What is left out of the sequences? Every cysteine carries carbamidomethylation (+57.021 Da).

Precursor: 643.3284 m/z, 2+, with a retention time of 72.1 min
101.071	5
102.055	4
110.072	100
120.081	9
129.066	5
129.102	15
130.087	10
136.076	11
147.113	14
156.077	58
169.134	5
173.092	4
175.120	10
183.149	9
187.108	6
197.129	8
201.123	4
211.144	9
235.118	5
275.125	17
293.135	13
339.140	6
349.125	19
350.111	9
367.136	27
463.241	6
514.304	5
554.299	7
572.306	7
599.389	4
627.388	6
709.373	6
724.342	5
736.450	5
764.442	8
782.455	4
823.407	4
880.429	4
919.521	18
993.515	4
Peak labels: {"156.077": "y(1)", "293.135": "y(2)", "463.241": "y(4)", "709.373": "y(6)", "919.521": "y(8)", "367.136": "b(3)", "724.342": "b(6)", "823.407": "b(7)", "880.429": "b(8)", "993.515": "b(9)", "275.125": "y(2)-H2O", "349.125": "b(3)-H2O", "350.111": "b(3)-NH3", "339.140": "a(3)", "183.149": "int PL-CO", "211.144": "int PL", "235.118": "int HP", "514.304": "int PLFVG", "627.388": "int PLFVGL", "110.072": "immonium H", "120.081": "immonium F"}
Putative peptide: DNHPLFVGLHH
Confidence: confident, 99%
PTMs: none
Elemental formula: C59H84N18O15
Share of listed intensity explained: 71%
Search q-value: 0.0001
Protein: Serpin domain-containing protein (srp-7, A9Z1L1)
Organism: Caenorhabditis elegans
Precursor neutral mass: 1284.642 Da
Residues whose order the peaks leave open: D1-H3, P4-L5

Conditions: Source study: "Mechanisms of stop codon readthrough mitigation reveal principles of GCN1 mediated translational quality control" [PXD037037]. Species in the dataset: Caenorhabditis elegans and Homo sapiens. The sample was digested using trypsin. Acquired on Q Exactive HF with HCD.